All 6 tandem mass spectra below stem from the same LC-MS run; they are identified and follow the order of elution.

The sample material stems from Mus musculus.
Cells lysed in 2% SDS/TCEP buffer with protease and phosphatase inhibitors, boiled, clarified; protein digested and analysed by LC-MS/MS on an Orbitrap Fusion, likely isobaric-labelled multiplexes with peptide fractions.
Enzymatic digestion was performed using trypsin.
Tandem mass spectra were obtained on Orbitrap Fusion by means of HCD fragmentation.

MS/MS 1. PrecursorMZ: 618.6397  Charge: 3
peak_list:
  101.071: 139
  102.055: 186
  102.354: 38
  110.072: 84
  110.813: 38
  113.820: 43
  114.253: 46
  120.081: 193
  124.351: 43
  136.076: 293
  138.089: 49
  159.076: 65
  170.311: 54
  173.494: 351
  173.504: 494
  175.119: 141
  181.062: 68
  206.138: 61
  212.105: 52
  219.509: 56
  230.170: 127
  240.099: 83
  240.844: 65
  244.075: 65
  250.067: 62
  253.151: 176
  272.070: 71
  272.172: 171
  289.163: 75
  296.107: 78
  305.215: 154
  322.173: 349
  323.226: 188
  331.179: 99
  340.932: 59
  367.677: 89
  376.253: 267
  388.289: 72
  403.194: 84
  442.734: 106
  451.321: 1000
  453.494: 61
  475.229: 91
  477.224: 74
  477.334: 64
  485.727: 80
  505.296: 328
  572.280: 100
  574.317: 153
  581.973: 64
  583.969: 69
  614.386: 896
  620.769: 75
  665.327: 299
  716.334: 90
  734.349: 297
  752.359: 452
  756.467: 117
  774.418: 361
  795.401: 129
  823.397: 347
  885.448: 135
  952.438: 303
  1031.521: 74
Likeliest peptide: [+304.2071]-AEC[+57.0215]SAEQC[+57.0215]YK[+304.2071], probability 99%
Elemental formula: C65[13C]14H126N16[15N]4O26S2
Calculated monoisotopic mass: 1852.8945 Da
Backbone bonds with an ion: 9 of 9
From protein: NADP-dependent malic enzyme (Me1, P06801)
Measured neutral mass: 1852.897 Da
Fragment ions: y1 +K[+304.2071] 451.32; y2 +Y 614.39; y3 +C[+57.0215] 774.42; y5 +EQ 1031.52; b1 +[+304.2071]-A 376.25; b2 +E 505.30; b3 +C[+57.0215] 665.33; b4 +S 752.36; b5 +A 823.40; b6 +E 952.44; y4-NH3 885.45; b4-H2O 734.35; a5 795.40; int(SA) 159.08; imm. Q 101.07; imm. E 102.06; imm. Y 136.08; whole tag 305.22

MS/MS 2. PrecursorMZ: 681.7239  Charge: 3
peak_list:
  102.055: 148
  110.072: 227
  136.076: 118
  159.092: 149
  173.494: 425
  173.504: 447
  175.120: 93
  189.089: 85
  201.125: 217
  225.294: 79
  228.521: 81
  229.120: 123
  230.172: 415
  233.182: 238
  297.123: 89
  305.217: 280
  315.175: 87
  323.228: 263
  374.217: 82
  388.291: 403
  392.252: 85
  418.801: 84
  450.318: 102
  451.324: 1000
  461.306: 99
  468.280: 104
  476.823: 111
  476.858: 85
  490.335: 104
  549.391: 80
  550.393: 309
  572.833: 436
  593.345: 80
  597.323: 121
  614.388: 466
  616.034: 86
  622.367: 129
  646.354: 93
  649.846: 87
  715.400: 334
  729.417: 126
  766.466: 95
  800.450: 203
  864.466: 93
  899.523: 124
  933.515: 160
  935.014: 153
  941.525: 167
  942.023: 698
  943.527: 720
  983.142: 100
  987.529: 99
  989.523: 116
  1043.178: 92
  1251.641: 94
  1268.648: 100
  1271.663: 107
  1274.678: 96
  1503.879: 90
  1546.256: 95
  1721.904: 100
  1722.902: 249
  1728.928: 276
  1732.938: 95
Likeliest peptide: [+304.2071]-YEK[+304.2071]DVADYK[+304.2071], probability 99%
Elemental formula: C75[13C]21H150N14[15N]6O27
Calculated monoisotopic mass: 2042.1506 Da
Backbone bonds with an ion: 7 of 8
From protein: High mobility group protein B3 (Hmgb3, O54879)
Measured neutral mass: 2042.150 Da
Fragment ions: y1 +K[+304.2071] 451.32; y2 +Y 614.39; y3 +D 729.42; y4 +A 800.45; y5 +V 899.52; b1 +[+304.2071]-Y 468.28; b2 +E 597.32; b4^2 +K[+304.2071]D 572.83; b5^2 +V 622.37; b7^2 +AD 715.40; imm. E 102.06; imm. Y 136.08; whole tag 305.22

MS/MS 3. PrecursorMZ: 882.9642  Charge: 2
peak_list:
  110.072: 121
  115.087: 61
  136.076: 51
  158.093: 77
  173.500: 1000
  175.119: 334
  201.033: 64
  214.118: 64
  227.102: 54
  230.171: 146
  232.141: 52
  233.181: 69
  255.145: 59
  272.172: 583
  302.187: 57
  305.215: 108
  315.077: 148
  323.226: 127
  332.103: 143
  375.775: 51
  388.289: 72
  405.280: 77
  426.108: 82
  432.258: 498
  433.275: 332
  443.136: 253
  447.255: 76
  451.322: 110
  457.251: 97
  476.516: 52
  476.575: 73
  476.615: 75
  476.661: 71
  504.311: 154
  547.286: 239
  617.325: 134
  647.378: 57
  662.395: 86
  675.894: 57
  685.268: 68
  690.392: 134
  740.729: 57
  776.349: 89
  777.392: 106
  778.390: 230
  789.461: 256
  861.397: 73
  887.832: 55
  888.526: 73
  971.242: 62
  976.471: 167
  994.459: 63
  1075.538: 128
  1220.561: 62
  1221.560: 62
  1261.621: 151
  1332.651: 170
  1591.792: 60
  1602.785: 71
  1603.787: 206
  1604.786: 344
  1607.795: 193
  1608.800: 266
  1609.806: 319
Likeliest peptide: [+304.2071]-QAWVVTGGDDSGIR, probability 99%
Elemental formula: C70[13C]7H122N20[15N]2O25
Calculated monoisotopic mass: 1763.9127 Da
Backbone bonds with an ion: 9 of 13
From protein: tRNA (34-2'-O)-methyltransferase regulator WDR6 (Wdr6, Q99ME2)
Measured neutral mass: 1763.914 Da
Fragment ions: y1 +R 175.12; y4 +SGI 432.26; y5 +D 547.29; y8 +GGD 776.35; y10 +VT 976.47; y11 +V 1075.54; y12 +W 1261.62; y13 +A 1332.65; b1 +[+304.2071]-Q 433.28; b2 +A 504.31; b3 +W 690.39; b4 +V 789.46; b5 +V 888.53; y1-NH3 158.09; a1 405.28; a3 662.40; whole tag 305.22

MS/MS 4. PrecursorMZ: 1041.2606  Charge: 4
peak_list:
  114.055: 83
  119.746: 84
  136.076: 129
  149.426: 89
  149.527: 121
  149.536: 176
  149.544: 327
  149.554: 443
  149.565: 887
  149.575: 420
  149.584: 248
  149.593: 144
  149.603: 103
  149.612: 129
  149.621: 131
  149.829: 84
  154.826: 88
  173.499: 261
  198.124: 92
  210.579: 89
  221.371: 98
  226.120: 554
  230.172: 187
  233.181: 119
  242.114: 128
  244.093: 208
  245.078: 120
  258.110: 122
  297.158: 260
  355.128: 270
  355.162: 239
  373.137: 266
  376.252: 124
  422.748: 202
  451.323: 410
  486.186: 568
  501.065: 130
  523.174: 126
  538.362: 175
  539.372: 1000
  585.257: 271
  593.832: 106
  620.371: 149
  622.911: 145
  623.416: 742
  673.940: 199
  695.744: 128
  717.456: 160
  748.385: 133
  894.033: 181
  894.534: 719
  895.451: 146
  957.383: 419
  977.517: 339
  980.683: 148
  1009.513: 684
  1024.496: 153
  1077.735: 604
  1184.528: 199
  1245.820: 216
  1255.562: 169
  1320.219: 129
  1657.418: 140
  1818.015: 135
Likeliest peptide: [+42.0106]-AEQDVENELLDYDEDEEPQAPQESTPAPPK[+304.2071]K[+304.2071], probability 90%
Elemental formula: C167[13C]14H279N39[15N]4O68
Calculated monoisotopic mass: 4161.0047 Da
Backbone bonds with an ion: 12 of 30
From protein: ATP-dependent RNA helicase DDX39A (Ddx39a, Q8VDW0)
Measured neutral mass: 4161.013 Da
Fragment ions: y1 +K[+304.2071] 451.32; y3 +PK[+304.2071] 980.68; y4 +P 1077.74; y4^2 539.37; y6 +PA 1245.82; y6^2 623.42; y7^2 +T 673.94; y8^2 +S 717.46; y11^2 +PQE 894.53; y12^3 +A 620.37; b1 +[+42.0106]-A 114.06; b4 +EQD 486.19; b5 +V 585.26; b8 +ENE 957.38; int(PQA) 297.16; int(EQD-H2O) 355.13; int(EPQ) 355.16; int(EQD) 373.14; int(DYDE) 523.17; imm. Y 136.08

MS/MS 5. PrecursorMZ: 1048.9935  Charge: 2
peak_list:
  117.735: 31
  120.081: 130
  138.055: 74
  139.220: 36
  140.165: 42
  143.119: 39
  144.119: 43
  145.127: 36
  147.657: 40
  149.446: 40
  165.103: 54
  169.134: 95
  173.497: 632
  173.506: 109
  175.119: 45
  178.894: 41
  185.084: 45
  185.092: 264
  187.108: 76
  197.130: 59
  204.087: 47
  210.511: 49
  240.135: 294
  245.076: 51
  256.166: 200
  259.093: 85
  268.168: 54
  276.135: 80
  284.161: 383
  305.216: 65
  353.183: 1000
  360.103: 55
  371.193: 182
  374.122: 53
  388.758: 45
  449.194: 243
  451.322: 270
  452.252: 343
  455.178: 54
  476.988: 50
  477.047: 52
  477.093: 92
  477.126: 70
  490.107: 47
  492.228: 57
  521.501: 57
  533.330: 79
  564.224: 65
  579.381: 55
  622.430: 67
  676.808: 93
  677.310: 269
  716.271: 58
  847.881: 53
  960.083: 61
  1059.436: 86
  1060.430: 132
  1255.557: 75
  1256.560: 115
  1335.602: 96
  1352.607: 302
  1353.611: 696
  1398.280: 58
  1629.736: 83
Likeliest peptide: [+42.0106]-AAVSVFQPPVGGFSFDNC[+57.0215]R, probability 99%
Elemental formula: C94H137N25O28S
Calculated monoisotopic mass: 2095.9786 Da
Backbone bonds with an ion: 9 of 18
From protein: Proteasome subunit beta type-7 (Psmb7, P70195)
Measured neutral mass: 2095.972 Da
Fragment ions: y1 +R 175.12; y3 +NC[+57.0215] 449.19; y4 +D 564.22; y9 1059.44; y11 +PV 1255.56; y12 +P 1352.61; y12^2 676.81; b2 +[+42.0106]-AA 185.09; b3 +V 284.16; b4 +S 371.19; b4-H2O 353.18; b5-H2O 452.25; a3 256.17; int(PV-CO) 169.13; int(VS) 187.11; int(PV) 197.13; int(FQ) 276.14; imm. F 120.08; y11 iso1 1256.56

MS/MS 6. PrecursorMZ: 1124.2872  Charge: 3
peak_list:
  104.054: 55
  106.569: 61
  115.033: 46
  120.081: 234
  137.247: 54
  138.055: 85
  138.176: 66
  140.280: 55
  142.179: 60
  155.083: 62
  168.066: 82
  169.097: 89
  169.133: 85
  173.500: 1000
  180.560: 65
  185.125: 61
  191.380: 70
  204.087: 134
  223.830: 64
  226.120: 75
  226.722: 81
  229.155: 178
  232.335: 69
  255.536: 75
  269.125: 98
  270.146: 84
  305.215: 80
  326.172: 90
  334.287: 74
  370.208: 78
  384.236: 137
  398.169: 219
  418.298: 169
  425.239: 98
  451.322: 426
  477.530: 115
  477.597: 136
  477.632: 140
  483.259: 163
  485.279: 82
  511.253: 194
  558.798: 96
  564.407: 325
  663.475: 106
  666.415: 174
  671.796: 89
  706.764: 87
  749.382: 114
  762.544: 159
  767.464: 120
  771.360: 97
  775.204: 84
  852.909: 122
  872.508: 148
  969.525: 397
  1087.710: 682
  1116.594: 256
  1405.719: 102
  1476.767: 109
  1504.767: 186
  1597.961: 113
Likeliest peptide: [+304.2071]-TFITSDFMTGVPATPGNEIPVEVVLK[+304.2071], probability 90%
Elemental formula: C142[13C]14H250N30[15N]4O45S
Calculated monoisotopic mass: 3369.8391 Da
Backbone bonds with an ion: 11 of 25
From protein: GMP synthase [glutamine-hydrolyzing] (Gmps, Q3THK7)
Measured neutral mass: 3369.840 Da
Fragment ions: y1 +K[+304.2071] 451.32; y2 +L 564.41; y3 +V 663.48; y4 +V 762.54; y7 +PVE 1087.71; y12 1597.96; b3 +[+304.2071]-TFI 666.42; b4 +T 767.46; b6 +SD 969.53; b7 +F 1116.59; b11 1504.77; int(PGN) 269.13; int(PAT) 270.15; int(PVE) 326.17; int(PGNE) 398.17; int(PVEV) 425.24; int(PGNEI) 511.25; imm. M 104.05; imm. F 120.08; whole tag 305.22